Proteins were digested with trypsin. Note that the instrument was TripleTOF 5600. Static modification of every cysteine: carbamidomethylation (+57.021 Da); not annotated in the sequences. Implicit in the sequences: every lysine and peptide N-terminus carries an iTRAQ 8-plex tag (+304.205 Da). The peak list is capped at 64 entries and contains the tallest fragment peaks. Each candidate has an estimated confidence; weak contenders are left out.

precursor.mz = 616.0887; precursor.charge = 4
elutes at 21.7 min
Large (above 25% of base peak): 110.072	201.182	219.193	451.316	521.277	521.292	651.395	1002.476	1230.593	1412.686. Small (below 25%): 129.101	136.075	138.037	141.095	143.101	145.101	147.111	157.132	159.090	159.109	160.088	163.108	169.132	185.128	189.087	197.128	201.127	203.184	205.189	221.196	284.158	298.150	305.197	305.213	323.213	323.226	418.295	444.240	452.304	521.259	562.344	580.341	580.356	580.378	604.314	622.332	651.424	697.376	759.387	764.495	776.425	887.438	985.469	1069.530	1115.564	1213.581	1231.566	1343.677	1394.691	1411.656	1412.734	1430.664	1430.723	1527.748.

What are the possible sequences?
{"TDTHQDIDISPVALAEK": "confident, 99%"}

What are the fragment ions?
110.07 -> immonium H; 157.13 -> AL-CO internal; 169.13 -> PV-CO internal; 185.13 -> AL internal; 197.13 -> PV internal; 284.16 -> SPV internal; 305.21 -> cleaved tag; 451.32 -> y1; 521.29 -> b2; 562.34 -> y2-H2O; 580.36 -> y2; 604.31 -> b3-H2O; 622.33 -> b3; 651.40 -> y3; 759.39 -> b4; 764.50 -> y4; 887.44 -> b5; 985.47 -> b6-NH3; 1002.48 -> b6; 1115.56 -> b7; 1213.58 -> b8-NH3; 1230.59 -> b8; 1343.68 -> b9; 1412.69 -> b10-H2O; 1430.72 -> b10; 1527.75 -> b11

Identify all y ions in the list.
y1, y2, y3 and y4.

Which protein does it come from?
SAP domain-containing protein (Ahy_A10g050154, A0A445B8P8), residues 439 to 455.

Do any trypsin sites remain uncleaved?
None.

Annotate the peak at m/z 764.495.
m/z 764.495 is identified as y4, representing the last 4 residues (LAEK), charge 1+.